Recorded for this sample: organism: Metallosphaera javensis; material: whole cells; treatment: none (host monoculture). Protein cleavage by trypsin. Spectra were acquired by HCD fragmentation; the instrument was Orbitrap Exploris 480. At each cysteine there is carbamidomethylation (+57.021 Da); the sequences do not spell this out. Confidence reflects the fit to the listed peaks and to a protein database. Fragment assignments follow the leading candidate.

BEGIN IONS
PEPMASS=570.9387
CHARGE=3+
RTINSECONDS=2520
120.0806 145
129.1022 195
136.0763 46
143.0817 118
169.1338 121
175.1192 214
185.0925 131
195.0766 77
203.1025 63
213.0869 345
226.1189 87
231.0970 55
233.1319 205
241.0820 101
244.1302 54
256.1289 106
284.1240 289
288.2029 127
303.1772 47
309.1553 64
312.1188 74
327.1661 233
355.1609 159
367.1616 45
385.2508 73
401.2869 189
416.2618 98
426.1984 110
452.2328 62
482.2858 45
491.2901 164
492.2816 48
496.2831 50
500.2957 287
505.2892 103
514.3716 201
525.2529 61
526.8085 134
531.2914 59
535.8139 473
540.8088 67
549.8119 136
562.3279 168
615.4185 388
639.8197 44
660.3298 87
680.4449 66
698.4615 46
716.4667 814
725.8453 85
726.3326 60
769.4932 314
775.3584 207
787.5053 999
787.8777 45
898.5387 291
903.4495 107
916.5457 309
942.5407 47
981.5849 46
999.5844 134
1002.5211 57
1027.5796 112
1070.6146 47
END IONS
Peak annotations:
175.1192	y1
303.1772	y3
416.2618	y4
531.2914	y5
660.3298	y6
775.3584	y7
903.4495	y8
452.2328	y8 2+
1002.5211	y9
639.8197	y11 2+
725.8453	y13 2+
233.1319	a2
120.0806	immonium F
ID: M(ox)IGDFEVKDEDLAGR
P(correct): 0.90
Runners-up: none found
Chemical formula: C72H115N19O27S
Calculated monoisotopic mass: 1709.7931 Da
Precursor error: +0.7 ppm
Bond coverage: 10 of 14
Precursor neutral mass: 1709.794 Da
Order not fixed by the main ion series: M1-I2, G3-D4, F5-E6, A13-G14